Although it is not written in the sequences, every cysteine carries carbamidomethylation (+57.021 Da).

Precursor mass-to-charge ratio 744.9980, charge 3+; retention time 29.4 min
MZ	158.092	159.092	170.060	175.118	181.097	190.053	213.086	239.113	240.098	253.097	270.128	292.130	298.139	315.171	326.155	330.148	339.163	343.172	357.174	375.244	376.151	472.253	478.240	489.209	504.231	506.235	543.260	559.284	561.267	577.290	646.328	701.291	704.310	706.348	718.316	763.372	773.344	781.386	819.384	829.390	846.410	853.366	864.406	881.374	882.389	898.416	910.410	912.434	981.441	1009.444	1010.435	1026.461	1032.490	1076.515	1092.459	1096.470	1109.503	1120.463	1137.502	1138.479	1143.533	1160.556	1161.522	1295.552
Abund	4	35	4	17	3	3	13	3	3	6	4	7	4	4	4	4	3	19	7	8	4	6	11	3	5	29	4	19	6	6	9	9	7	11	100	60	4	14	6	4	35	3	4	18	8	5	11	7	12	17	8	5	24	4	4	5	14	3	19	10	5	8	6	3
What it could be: unidentified
Precursor neutral mass: 2231.972 Da

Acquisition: The specimen is from Mus musculus. The study asks how diabetes changes the retinal proteome and O-glycoproteome in mice. Retinas from streptozotocin-induced diabetic and vehicle-treated control mice were taken 12 weeks after injection and analysed by global GeLC-MS/MS proteomics, with a separate O-glycan enriched workflow. Retina lysates in T-PER, SDS-PAGE with lanes cut into 3 fractions, in-gel trypsin digestion; nano-LC on a C18 column coupled to a Q Exactive HF-X, top-18 data-dependent MS2. Sample details: strain: C57BL/6J; material: retina; extract: global proteome (no glycan enrichment). Digest: trypsin. The peptide ions were fragmented by HCD.